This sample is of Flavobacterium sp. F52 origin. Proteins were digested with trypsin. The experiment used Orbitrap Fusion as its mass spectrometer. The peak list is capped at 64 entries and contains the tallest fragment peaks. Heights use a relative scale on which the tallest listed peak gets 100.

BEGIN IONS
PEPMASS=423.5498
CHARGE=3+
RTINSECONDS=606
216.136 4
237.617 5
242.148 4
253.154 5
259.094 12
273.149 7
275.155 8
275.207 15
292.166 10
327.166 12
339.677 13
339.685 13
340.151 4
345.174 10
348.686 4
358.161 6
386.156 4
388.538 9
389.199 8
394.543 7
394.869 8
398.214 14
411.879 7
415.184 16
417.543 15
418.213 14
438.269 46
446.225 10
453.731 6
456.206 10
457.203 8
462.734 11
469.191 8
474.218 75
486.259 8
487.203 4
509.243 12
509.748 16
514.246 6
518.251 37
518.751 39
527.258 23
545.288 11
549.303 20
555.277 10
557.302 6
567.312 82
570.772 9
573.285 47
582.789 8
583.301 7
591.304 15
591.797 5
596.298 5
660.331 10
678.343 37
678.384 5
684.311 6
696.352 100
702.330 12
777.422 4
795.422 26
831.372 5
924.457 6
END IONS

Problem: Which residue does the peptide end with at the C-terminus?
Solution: Lysine [K].

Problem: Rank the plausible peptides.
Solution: SKEEVEEYKK - 99%

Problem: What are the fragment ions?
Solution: y5 at 696.352, y4 at 567.312, b4 at 474.218, b5 at 573.285, y3 at 438.269, y8-17(2+) at 518.751, y8-18(2+) at 518.251, y5-18 at 678.343, y6 at 795.422, y8(2+) at 527.258, y4-18 at 549.303, y9(2+) at 591.304, precursor-18(3+) at 417.543, y2 at 275.207, y6(2+) at 398.214, y5-18(2+) at 339.677, b6 at 702.330, b3-18 at 327.166, a5 at 545.288, y7(2+) at 462.734, b4-18 at 456.206, b3 at 345.174, b5-18 at 555.277, a4 at 446.225, YK internal at 292.166, y4-18(2+) at 275.155, y9-17(2+) at 582.789, y7-18(2+) at 453.731, EEV internal at 358.161, y7 at 924.457, b6-18 at 684.311, b7 at 831.372, EEV-18 internal at 340.151, y5(2+) at 348.686, y6-18 at 777.422, b2 at 216.136, EEVE internal at 487.203

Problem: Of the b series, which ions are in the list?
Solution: b2, b3, b4, b5, b6 and b7.

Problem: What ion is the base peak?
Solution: m/z 696.352, ion y5, the last 5 residues (EEYKK), charge 1+.

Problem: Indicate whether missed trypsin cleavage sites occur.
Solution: 2: after K2 and K9.

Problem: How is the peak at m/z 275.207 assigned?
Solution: At m/z 275.207 the ion is y2, which denotes the last 2 residues (KK), charge 1+.